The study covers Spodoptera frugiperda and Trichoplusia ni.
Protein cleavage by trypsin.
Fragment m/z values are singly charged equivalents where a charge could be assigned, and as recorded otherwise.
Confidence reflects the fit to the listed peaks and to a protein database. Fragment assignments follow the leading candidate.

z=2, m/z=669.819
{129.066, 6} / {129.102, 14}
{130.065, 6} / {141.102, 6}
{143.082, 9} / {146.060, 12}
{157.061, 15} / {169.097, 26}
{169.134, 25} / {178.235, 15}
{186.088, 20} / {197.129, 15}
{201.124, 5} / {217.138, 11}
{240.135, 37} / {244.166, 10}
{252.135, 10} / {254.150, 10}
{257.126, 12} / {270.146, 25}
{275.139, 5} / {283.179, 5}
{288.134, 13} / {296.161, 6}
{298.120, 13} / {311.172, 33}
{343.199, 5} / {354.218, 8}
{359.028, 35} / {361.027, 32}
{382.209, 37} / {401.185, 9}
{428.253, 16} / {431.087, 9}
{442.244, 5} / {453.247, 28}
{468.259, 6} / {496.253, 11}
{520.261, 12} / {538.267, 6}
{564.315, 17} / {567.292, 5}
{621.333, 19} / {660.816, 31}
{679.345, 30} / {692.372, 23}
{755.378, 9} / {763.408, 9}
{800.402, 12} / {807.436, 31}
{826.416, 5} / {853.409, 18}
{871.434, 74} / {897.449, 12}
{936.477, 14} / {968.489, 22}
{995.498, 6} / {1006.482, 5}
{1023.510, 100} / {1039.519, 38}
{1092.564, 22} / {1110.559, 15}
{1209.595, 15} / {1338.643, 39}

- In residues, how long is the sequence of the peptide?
  10 residues long.

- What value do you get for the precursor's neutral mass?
  1337.623 Da, the result of (m/z minus 1.00728) times 2.

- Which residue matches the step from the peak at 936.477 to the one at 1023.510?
  Gap 87.033: serine (S), residue mass 87.032.

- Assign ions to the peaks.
  a2 288.13 | b2-H2O 298.12 | y4 564.32 | prec-H2O++ 660.82 | y5 679.35 | y6 807.44 | y7 936.48 | y8-NH3 1006.48 | y8 1023.51 | y9 1209.60

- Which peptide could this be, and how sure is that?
  EWSEKDELFR (almost certain, 99%)

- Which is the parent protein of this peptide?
  N-glycosylase/DNA lyase (LOC113493672, A0A7E5VGT8, Trichoplusia ni), residues 100 to 109.